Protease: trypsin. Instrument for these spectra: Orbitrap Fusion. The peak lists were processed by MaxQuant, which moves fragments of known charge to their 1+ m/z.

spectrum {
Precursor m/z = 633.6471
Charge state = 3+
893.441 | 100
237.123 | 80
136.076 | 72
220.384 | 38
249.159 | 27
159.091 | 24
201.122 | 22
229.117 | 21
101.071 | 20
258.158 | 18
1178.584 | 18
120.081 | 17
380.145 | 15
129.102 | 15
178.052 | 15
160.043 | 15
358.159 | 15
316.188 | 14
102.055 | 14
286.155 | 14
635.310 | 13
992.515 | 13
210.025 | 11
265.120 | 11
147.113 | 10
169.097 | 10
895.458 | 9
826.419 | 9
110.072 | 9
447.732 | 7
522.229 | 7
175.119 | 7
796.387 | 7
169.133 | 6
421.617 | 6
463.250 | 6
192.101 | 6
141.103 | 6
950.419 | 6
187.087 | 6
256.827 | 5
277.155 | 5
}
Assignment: TYDLEVWVPSQDKYR (prob. 0.99)
Calculated monoisotopic mass: 1897.9210 Da | Precursor mass error: -0.8 ppm | Matched intensity: 63% | Bond coverage: 7 of 14 | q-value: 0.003
Explained peaks: 175.119 y1 +R; 796.387 y6; 893.441 y7 +P; 992.515 y8 +V; 1178.584 y9 +W; 265.120 b2 +TY; 380.145 b3 +D; 237.123 a2; 201.122 DL-CO internal; 229.117 DL internal; 258.158 VW-CO internal; 286.155 VW internal; 358.159 DLE internal; 101.071 immonium Q; 102.055 immonium E; 136.076 immonium Y; 159.091 immonium W